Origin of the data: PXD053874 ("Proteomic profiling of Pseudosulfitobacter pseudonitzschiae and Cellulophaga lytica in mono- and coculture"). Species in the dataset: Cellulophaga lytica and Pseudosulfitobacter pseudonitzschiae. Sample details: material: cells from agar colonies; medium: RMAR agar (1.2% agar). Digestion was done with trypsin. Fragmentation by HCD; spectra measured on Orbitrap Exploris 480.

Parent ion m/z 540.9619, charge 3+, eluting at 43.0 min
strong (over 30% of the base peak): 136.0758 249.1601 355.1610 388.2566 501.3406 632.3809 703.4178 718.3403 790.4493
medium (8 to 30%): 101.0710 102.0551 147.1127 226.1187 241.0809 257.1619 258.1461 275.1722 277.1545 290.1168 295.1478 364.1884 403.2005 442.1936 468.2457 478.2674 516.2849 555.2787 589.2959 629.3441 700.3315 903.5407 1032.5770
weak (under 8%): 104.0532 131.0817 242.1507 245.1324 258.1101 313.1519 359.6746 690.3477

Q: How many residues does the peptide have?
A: 14 amino acid residues.

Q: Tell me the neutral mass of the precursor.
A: Applying (m/z − 1.00728) × 3 yields 1619.864 Da.

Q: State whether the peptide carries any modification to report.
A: No, nothing to report.

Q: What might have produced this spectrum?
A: LYSPQELSAMILQK [near certain, 99%]

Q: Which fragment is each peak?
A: imm(Q) = 101.0710, imm(E) = 102.0551, imm(M) = 104.0532, imm(Y) = 136.0758, y1 = 147.1127, internal-PQ = 226.1187, internal-LQ = 242.1507, internal-MI = 245.1324, a2 = 249.1601, y2-H2O = 257.1619, internal-QE = 258.1101, y2-NH3 = 258.1461, y2 = 275.1722, b2 = 277.1545, internal-SAM = 290.1168, internal-SPQ = 313.1519, internal-PQE = 355.1610, b3 = 364.1884, y3 = 388.2566, internal-LSAM = 403.2005, internal-SPQE = 442.1936, internal-PQEL = 468.2457, y4 = 501.3406, internal-PQELS = 555.2787, b5 = 589.2959, y11++ = 629.3441, y5 = 632.3809, a6 = 690.3477, b6-H2O = 700.3315, y6 = 703.4178, b6 = 718.3403, y7 = 790.4493, y8 = 903.5407, y9 = 1032.5770

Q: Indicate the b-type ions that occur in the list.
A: b2, b3, b5 and b6.